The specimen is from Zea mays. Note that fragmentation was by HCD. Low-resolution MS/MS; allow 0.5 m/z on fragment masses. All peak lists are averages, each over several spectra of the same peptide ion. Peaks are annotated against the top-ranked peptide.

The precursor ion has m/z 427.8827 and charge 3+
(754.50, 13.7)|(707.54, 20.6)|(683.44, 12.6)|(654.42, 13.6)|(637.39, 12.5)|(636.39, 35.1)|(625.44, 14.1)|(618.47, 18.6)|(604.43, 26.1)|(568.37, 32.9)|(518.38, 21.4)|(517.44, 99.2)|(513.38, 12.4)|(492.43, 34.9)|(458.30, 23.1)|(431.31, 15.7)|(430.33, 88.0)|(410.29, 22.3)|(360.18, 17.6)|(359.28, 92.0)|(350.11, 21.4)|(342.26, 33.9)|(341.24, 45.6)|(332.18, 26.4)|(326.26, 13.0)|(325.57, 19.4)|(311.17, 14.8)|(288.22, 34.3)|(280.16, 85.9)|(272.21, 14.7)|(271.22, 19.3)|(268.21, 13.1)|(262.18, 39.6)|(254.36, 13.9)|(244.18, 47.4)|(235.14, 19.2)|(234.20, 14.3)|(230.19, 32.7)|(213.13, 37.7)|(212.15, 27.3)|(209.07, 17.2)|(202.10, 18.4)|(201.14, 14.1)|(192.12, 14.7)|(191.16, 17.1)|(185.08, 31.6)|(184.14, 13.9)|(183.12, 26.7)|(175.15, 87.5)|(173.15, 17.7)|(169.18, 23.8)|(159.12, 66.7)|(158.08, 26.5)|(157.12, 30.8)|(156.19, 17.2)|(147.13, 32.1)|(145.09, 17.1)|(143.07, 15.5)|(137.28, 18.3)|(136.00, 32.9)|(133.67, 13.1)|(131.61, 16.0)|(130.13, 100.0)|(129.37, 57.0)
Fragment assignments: {"y1 +R": 175.15, "y2 +I": 288.22, "y3 +A": 359.28, "y4 +A": 430.33, "y5 +S": 517.44, "y6 +S": 604.43, "b2 +AA": 143.07, "b3 +H": 280.16, "y1-18": 157.12, "y2-17": 271.22, "y3-18": 341.24, "b3-18": 262.18, "imm(W)": 159.12, "y3 isotope": 360.18, "y4 isotope": 431.31, "y5 isotope": 518.38}
First choice: AAHPDWSSAAIR, 0.99
Chemical formula: C56H84N18O17; Calculated mass: 1280.6262 Da; Cleavages seen: 8 of 11; Order not shown by the fragments: P4-W6